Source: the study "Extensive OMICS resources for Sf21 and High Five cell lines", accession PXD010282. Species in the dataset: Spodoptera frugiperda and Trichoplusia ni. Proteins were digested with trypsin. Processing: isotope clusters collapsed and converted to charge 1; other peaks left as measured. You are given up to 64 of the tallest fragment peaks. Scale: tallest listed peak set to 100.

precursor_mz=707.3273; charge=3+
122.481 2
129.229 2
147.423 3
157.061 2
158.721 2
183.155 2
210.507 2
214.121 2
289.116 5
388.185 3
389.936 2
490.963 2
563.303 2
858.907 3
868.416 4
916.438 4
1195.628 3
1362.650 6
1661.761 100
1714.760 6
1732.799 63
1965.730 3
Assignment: SSNVAPSDSERDC[Carbamidomethyl]SATLAPR
Assignment confidence: 60%
Ions assigned: [(157.061, "b2-18"), (214.121, "internal-NV"), (289.116, "b3"), (388.185, "b4"), (916.438, "y17(2+)"), (1362.650, "y12"), (1661.761, "y15"), (1732.799, "y16")]